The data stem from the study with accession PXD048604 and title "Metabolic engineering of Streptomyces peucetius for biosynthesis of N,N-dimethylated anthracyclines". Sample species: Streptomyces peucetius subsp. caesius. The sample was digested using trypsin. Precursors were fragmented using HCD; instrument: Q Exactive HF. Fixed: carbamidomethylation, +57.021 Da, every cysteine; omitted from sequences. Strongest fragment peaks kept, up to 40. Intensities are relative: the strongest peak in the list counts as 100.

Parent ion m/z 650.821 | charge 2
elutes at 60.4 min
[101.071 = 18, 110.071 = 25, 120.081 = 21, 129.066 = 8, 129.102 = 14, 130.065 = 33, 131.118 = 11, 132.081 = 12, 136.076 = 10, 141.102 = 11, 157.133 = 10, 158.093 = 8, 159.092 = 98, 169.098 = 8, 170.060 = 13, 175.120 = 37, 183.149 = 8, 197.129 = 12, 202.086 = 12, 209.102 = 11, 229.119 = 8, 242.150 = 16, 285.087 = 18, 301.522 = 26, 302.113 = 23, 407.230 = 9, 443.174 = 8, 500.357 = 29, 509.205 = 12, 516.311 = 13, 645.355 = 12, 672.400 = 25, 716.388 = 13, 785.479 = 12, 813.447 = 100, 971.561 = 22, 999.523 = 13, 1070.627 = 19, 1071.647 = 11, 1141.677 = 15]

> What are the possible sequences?
WDWPAEVLER (very high, 99%)

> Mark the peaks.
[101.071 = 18 unknown, 110.071 = 25 unknown, 120.081 = 21 unknown, 129.066 = 8 unknown, 129.102 = 14 unknown, 130.065 = 33 unknown, 131.118 = 11 unknown, 132.081 = 12 unknown, 136.076 = 10 unknown, 141.102 = 11 internal-PA-CO, 157.133 = 10 unknown, 158.093 = 8 y1-NH3, 159.092 = 98 W immonium, 169.098 = 8 internal-PA, 170.060 = 13 unknown, 175.120 = 37 y1, 183.149 = 8 unknown, 197.129 = 12 unknown, 202.086 = 12 unknown, 209.102 = 11 unknown, 229.119 = 8 internal-EV, 242.150 = 16 unknown, 285.087 = 18 unknown, 301.522 = 26 unknown, 302.113 = 23 b2, 407.230 = 9 y7^2+, 443.174 = 8 unknown, 500.357 = 29 unknown, 509.205 = 12 unknown, 516.311 = 13 y4, 645.355 = 12 y5, 672.400 = 25 unknown, 716.388 = 13 y6, 785.479 = 12 unknown, 813.447 = 100 y7, 971.561 = 22 unknown, 999.523 = 13 y8, 1070.627 = 19 unknown, 1071.647 = 11 unknown, 1141.677 = 15 unknown]

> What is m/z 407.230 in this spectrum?
Peak m/z 407.230 -> y7^2+: the last 7 residues (PAEVLER), charge 2+.

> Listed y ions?
y1, y4, y5, y6, y7 and y8.

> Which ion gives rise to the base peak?
m/z 813.447 is y7: the last 7 residues (PAEVLER), charge 1+.